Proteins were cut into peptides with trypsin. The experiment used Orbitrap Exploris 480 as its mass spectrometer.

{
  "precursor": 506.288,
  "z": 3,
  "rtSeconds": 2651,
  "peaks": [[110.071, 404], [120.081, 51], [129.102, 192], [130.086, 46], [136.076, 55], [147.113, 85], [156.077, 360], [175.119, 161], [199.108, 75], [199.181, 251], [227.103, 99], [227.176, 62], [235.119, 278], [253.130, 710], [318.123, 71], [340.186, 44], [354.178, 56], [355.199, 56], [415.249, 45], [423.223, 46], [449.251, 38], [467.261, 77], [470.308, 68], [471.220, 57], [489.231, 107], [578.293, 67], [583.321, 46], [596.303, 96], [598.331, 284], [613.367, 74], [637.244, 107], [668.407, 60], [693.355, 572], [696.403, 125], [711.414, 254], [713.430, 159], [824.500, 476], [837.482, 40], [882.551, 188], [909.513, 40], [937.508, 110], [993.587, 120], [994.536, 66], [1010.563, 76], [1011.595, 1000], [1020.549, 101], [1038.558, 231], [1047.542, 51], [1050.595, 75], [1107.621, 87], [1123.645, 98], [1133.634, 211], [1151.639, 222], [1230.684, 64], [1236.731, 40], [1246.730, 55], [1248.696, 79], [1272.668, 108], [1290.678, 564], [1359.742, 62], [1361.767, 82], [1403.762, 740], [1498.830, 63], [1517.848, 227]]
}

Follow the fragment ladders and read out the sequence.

The neutral mass calculated from the precursor m/z 506.288 and charge 3+ is 1515.842 Da.

y series, C-terminal residue first, counted from water plus a proton (19.018):
y1 156.077: +137.059 = H
y2 253.130: +97.053 = P
y3 354.178: +101.048 = T
y4 467.261: +113.083 = L/I
y5 596.303: +129.042 = E
y6 693.355: +97.052 = P
y? 1047.542: +354.187 = a gap (residues unknown)
y? 1290.678: +243.136 = a gap that could be D + K, or R + S
y? 1403.762: +113.084 = L/I
Spacing between the final y ion and MH+: 113.09 = L/I

b ladder as read from the N-terminus, with a proton (1.007) as the base:
b2 227.176: +226.169 = maybe L/I + L/I
b4 470.308: +243.132 = a gap that could be D + K, or R + S
b6 696.403: +226.095 = a gap that could be E + P
b7 824.500: +128.097 = K
b9 1050.595: +226.095 = a gap that could be E + P
b? 1361.767: +311.172 = a gap (residues unknown)
From the final b ion to the full peptide (MH+, water subtracted): 137.07 = H

What the steps support is LL<243.132><226.095>KPELTPH; they leave the rest open. Mass does not tell L from I, so L stands for either.

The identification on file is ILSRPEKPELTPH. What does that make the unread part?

243.132 Da is SR, whose residues add up to 243.133.
226.095 Da is PE, whose residues add up to 226.095.
Its calculated mass is 1515.841 Da, and the precursor gives 1515.842.

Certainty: secure, 99%
Annotation:
y1 +H: 156.077
y2 +P: 253.130
y3 +T: 354.178
y4 +L: 467.261
y5 +E: 596.303
y6 +P: 693.355
y9 +PEK: 1047.542
y11 +SR: 1290.678
y12 +L: 1403.762
b2 +IL: 227.176
b4 +SR: 470.308
b6 +PE: 696.403
b7 +K: 824.500
b9 +PE: 1050.595
b12 +LTP: 1361.767
y2-H2O: 235.119
y4-H2O: 449.251
y5-H2O: 578.293
y11-H2O: 1272.668
a2: 199.181
a6: 668.407
int TP: 199.108
int PE: 227.103
int PEL: 340.186
int PEK: 355.199
imm(H): 110.071